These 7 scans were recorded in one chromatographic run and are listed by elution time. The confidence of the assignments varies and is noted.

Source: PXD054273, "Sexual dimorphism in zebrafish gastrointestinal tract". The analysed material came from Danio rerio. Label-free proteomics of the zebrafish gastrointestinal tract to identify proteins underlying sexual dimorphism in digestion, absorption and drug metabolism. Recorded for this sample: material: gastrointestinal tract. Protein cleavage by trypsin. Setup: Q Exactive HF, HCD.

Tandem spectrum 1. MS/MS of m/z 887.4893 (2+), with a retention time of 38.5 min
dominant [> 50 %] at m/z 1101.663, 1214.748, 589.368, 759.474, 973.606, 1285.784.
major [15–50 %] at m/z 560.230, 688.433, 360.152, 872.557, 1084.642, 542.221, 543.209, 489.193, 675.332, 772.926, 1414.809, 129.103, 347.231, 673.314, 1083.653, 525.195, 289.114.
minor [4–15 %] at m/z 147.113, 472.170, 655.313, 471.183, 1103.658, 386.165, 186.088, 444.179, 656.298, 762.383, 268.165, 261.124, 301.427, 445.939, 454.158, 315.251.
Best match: SSNAEAIQTIAVGK[+57.0215]SIK, probability 75%
Neutral mass: 1772.964 Da
Fragment annotation:
* 1101.663 = y10
* 1214.748 = y11
* 589.368 = y5
* 759.474 = y7
* 973.606 = y9
* 1285.784 = y12
* 560.230 = b6
* 688.433 = y6
* 360.152 = b4
* 872.557 = y8
* 1084.642 = y10-NH3
* 542.221 = b6-H2O
* 543.209 = b6-NH3
* 489.193 = b5
* 129.103 = y1-H2O
* 347.231 = y3
* 673.314 = b7
* 1083.653 = y10-H2O
* 289.114 = b3
* 147.113 = y1
* 472.170 = b5-NH3
* 655.313 = b7-H2O
* 471.183 = b5-H2O
* 386.165 = int(NAEA)
* 186.088 = int(NA)
* 261.124 = a3

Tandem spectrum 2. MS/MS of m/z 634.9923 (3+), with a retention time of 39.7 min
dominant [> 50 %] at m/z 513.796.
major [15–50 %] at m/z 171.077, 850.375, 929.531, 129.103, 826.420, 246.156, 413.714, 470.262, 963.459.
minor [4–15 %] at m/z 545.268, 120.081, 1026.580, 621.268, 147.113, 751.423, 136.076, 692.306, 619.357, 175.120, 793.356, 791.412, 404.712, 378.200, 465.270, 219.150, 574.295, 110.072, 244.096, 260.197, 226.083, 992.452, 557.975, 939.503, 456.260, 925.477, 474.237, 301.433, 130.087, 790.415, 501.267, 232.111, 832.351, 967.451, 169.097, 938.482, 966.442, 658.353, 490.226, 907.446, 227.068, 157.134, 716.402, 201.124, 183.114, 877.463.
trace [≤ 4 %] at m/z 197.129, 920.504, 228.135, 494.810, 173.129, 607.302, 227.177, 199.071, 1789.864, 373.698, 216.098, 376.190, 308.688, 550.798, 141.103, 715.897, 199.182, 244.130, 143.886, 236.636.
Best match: KLM[+15.9949]HQTALLGTAMEDAR picked at isotope +1, probability 98%
Intensity explained: 29%
Source protein: thioredoxin-disulfide reductase (NADPH) (txnrd3, A0A8M1PCD1)
Neutral mass: 1901.955 Da (M+1 peak)
Fragment annotation:
* 850.375 = y8
* 826.420 = b7
* 246.156 = y2
* 413.714 = b7++
* 470.262 = b8++
* 963.459 = y9
* 621.268 = y5
* 692.306 = y6
* 175.120 = y1
* 793.356 = y7
* 404.712 = b7-H2O++
* 378.200 = b6++
* 574.295 = y11++
* 110.072 = imm(H)
* 939.503 = b8
* 490.226 = y4

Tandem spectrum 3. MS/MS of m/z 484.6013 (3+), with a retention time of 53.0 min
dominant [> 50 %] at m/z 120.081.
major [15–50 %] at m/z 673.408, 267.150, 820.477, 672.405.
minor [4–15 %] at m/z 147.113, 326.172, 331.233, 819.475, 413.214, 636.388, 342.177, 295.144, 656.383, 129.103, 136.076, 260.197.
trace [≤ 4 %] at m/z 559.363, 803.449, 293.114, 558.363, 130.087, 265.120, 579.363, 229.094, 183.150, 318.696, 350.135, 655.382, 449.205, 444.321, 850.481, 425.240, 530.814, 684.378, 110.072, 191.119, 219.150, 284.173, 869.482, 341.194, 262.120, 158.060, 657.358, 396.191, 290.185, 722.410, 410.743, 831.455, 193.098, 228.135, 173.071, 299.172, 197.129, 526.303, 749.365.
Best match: YEVPIDVPVVH[+57.0215]K, probability 30% or YEVPID[+57.0215]VPVVHK, probability 10%
The fragments leave the site open.
Neutral mass: 1450.782 Da
Fragment annotation (first sequence):
* 147.113 = y1
* 636.388 = y5
* 129.103 = y1-H2O
* 136.076 = imm(Y)
* 293.114 = b2
* 130.087 = y1-NH3
* 265.120 = a2
* 318.696 = y5++
* 850.481 = y7
* 530.814 = y9++
* 110.072 = imm(H)
* 341.194 = y2

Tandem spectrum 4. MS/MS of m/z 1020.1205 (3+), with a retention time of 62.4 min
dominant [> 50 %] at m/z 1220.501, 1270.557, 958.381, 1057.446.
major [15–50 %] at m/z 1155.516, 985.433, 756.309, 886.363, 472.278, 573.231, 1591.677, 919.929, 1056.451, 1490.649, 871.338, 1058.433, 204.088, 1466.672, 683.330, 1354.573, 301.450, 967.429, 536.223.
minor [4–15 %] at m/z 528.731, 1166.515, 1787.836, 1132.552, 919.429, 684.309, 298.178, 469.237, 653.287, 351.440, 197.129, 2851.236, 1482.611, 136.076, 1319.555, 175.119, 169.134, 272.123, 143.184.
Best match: HFC[+57.0215]QPTDVAVDPVTGNVYVSDGYC[+57.0215]NSR picked at isotope +1, probability 99%
Intensity explained: 76%
Source protein: Peptidyl-glycine alpha-amidating monooxygenase isoform X1 (pam, A0A8M2B2D2)
Neutral mass: 3057.340 Da (M+1 peak)
Fragment annotation:
* 1220.501 = y10
* 1270.557 = b11
* 958.381 = y8
* 1057.446 = y9
* 1155.516 = b10
* 985.433 = b8
* 756.309 = y6
* 886.363 = b7
* 573.231 = b4
* 1591.677 = y14
* 919.929 = b17++ iso1
* 1056.451 = b9
* 1490.649 = y13
* 871.338 = y7
* 1466.672 = b13
* 536.223 = y4
* 528.731 = b9++
* 1787.836 = y16
* 919.429 = b17++
* 684.309 = b12++
* 298.178 = int(PVT)
* 469.237 = int(PVTGN)
* 197.129 = int(PV)
* 136.076 = imm(Y)
* 1319.555 = y11
* 175.119 = y1
* 169.134 = int(PV-CO)

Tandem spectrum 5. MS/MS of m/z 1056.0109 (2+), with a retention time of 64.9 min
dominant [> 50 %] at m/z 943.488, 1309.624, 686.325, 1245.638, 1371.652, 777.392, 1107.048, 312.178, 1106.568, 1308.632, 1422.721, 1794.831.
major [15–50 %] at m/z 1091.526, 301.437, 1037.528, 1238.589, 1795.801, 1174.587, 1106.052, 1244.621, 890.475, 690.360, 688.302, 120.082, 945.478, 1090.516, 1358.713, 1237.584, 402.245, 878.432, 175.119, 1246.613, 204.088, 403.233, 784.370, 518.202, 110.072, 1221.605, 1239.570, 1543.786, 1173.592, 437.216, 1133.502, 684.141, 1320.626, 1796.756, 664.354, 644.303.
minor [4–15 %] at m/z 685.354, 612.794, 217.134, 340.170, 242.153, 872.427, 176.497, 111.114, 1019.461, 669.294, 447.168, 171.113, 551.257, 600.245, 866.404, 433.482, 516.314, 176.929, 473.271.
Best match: VAATC[+57.0215]NAIAFM[+15.9949]PTDLDQVR picked at isotope +2, probability 99%
Intensity explained: 33%
Source protein: Eukaryotic translation initiation factor 3 subunit M (eif3m, B2GPT2)
Neutral mass: 2110.007 Da (M+2 peak)
Fragment annotation:
* 943.488 = y8
* 1309.624 = y11 iso1
* 1308.632 = y11
* 1091.526 = y9 iso1
* 1238.589 = y10 iso1
* 1174.587 = y10-CH4SO iso1
* 1244.621 = y11-CH4SO
* 688.302 = b7
* 120.082 = imm(F)
* 1090.516 = y9
* 1237.584 = y10
* 402.245 = y3
* 175.119 = y1
* 784.370 = b8-NH3
* 1173.592 = y10-CH4SO
* 242.153 = b3
* 872.427 = b9
* 171.113 = b2
* 600.245 = b6-NH3

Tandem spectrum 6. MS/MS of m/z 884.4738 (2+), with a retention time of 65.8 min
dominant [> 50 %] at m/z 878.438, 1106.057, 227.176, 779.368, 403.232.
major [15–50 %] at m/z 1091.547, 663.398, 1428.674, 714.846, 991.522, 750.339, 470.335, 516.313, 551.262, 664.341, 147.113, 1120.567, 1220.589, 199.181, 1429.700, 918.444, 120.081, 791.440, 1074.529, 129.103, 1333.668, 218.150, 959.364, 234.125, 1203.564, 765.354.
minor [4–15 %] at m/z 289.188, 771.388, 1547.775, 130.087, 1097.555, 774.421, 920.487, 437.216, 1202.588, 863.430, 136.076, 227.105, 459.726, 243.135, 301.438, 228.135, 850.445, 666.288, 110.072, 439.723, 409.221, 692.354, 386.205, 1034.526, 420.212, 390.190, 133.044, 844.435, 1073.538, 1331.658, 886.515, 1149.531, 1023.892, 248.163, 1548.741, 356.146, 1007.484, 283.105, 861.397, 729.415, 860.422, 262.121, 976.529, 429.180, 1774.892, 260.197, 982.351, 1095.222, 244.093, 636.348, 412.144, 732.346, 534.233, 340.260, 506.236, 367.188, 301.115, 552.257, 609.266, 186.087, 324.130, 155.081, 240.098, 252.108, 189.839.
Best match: ILLPEETQDGSDPLLK, probability 99%
Intensity explained: 19%
Source protein: Leukocyte elastase inhibitor isoform X1 (serpinb1, A0AC58I2K6)
Neutral mass: 1766.933 Da
Fragment annotation:
* 227.176 = b2
* 1428.674 = y13
* 714.846 = y13++
* 470.335 = y4
* 147.113 = y1
* 199.181 = a2
* 129.103 = y1-H2O
* 771.388 = y14++
* 130.087 = y1-NH3
* 1202.588 = y11
* 844.435 = y8
* 1073.538 = y10
* 729.415 = y7
* 260.197 = y2
* 340.260 = b3

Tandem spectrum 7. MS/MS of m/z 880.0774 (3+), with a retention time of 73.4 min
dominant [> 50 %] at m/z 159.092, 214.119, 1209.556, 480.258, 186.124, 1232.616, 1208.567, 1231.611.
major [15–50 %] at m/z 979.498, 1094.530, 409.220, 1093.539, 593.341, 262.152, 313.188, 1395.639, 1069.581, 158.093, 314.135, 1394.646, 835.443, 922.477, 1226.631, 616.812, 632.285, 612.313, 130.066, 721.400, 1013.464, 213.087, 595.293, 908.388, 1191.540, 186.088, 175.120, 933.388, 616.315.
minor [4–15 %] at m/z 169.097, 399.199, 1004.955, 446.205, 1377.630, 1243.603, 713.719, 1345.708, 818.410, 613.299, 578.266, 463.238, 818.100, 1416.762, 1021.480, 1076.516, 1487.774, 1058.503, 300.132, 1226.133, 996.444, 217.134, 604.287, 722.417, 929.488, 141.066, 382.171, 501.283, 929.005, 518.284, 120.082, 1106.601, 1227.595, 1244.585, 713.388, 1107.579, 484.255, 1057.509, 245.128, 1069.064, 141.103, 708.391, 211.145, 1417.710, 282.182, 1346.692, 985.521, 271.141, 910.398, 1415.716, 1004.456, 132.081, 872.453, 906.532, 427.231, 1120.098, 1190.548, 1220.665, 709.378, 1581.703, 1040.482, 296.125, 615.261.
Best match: NVVNGQPFSNWWDNGSNQIAFSR picked at isotope +1, probability 95%
Intensity explained: 56%
Source protein: Alpha-amylase (amy2a, Q6P5J0)
Neutral mass: 2637.210 Da (M+1 peak)
Fragment annotation:
* 159.092 = imm(W)
* 214.119 = b2
* 480.258 = y4
* 186.124 = a2
* 1208.567 = y11
* 979.498 = y9
* 409.220 = y3
* 1093.539 = y10
* 593.341 = y5
* 262.152 = y2
* 313.188 = b3
* 1395.639 = y12 iso1
* 158.093 = y1-NH3
* 1394.646 = y12
* 835.443 = y7
* 922.477 = y8
* 632.285 = int(PFSNW)
* 612.313 = b6
* 721.400 = y6
* 1013.464 = y17++
* 1191.540 = y11-NH3
* 186.088 = int(GQ)
* 175.120 = y1
* 399.199 = int(VNGQ)
* 1004.955 = y17-NH3++
* 446.205 = int(PFSN)
* 1377.630 = y12-NH3
* 818.410 = y7-NH3
* 1076.516 = y10-NH3
* 300.132 = int(NGQ)
* 217.134 = int(PF-CO)
* 120.082 = imm(F)
* 484.255 = b5
* 1057.509 = b10
* 245.128 = int(PF)
* 271.141 = int(VNG)
* 1004.456 = y17-H2O++
* 427.231 = b4
* 1190.548 = y11-H2O
* 1040.482 = b10-NH3